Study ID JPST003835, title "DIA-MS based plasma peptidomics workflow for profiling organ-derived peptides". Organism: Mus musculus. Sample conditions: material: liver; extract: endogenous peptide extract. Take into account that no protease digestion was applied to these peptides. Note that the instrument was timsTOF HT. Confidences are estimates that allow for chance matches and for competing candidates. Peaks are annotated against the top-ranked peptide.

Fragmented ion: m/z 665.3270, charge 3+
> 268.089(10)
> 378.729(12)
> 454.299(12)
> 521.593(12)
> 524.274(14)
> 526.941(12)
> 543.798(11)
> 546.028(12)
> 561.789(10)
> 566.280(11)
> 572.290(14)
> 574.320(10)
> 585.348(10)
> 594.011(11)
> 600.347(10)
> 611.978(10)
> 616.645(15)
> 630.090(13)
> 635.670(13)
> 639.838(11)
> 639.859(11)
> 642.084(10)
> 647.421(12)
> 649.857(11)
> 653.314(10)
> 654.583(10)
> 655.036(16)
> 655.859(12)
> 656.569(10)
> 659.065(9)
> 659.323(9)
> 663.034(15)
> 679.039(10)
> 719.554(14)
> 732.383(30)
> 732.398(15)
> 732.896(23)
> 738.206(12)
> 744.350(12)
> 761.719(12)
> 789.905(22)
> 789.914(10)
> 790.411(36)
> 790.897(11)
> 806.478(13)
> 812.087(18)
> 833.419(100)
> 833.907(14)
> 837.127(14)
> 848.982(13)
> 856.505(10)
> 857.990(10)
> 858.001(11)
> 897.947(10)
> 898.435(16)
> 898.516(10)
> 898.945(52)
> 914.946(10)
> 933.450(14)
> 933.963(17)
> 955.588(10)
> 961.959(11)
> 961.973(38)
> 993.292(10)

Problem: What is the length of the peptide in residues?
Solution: Residues: 18.

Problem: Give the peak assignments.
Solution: 585.348 = y4 | 856.505 = y7 +TGI | 639.838 = y10++ +FQF | 732.383 = y12++ +GQ | 789.905 = y13++ +D | 897.947 = y15++ +ES | 933.450 = y16++ +A | 961.973 = y17++ +G | 833.419 = b16++ | 914.946 = b17++ +Y | 659.323 = precursor-H2O+++ | 790.411 = y13++ isotope

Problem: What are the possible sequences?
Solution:
  AGAESDGQFQFTGIKKYF	firm, 99%

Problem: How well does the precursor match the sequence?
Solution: The mass error is +0.5 ppm, as the calculated m/z is 665.3267.

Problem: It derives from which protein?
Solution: ATP synthase F(0) complex subunit k, mitochondrial (Atp5mk, Q78IK2), residues 2 to 19.

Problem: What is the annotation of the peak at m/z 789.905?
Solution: m/z 789.905, ion y13++, the last 13 residues (DGQFQFTGIKKYF), charge 2+.

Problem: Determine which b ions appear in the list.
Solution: b16 and b17.